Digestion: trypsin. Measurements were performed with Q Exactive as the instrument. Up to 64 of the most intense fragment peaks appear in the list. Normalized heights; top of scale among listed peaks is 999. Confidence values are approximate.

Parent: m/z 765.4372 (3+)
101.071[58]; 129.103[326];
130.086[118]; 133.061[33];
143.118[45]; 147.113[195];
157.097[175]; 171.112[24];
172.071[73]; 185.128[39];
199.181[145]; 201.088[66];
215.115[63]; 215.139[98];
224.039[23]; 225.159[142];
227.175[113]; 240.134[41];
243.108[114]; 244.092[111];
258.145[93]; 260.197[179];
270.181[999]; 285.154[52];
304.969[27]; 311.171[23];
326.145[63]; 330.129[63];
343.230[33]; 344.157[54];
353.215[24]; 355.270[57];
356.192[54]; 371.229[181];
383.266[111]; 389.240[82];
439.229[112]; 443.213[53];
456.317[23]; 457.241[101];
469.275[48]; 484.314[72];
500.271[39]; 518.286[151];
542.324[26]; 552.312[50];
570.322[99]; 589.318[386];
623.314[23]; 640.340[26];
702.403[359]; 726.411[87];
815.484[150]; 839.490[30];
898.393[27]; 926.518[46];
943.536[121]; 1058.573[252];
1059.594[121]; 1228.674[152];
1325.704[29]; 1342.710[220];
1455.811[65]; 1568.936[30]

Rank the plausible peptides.
1. GVIITGGGALLNGLDQLLAEELK [99%]

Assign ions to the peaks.
270.181 -> b3 | 589.318 -> y5 | 702.403 -> y6 | 129.103 -> a2 | 1058.573 -> y9 | 1342.710 -> y12 | 147.113 -> y1 | 371.229 -> y3-H2O | 260.197 -> y2 | 157.097 -> b2 | 1228.674 -> y11 | 518.286 -> y4 | 815.484 -> y7 | 199.181 -> internal II-CO | 943.536 -> y8 | 130.086 -> y1-NH3 | 243.108 -> internal GGGA | 227.175 -> internal II | 244.092 -> internal DQ | 383.266 -> b4 | 215.139 -> internal IT | 726.411 -> b9 | 389.240 -> y3 | 172.071 -> internal NG | 484.314 -> b5 | 201.088 -> internal AE | 1455.811 -> y13 | 330.129 -> internal AEE | 101.071 -> Imm-Q | 355.270 -> a4 | 443.213 -> internal LAEE | 285.154 -> internal LNG | 926.518 -> y8-NH3 | 143.118 -> internal GL-CO | 500.271 -> y4-H2O | 185.128 -> internal AL | 839.490 -> b10 | 1325.704 -> y12-NH3 | 171.112 -> internal GL | 456.317 -> a5

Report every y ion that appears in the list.
y1, y2, y3, y4, y5, y6, y7, y8, y9, y11, y12 and y13.

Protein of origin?
Cell shape-determining protein Mbl (mbl, P39751), residues 278 to 300.

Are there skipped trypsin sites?
No missed cleavages.

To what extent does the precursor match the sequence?
The theoretical m/z is 765.4370, which gives an error of +0.2 ppm.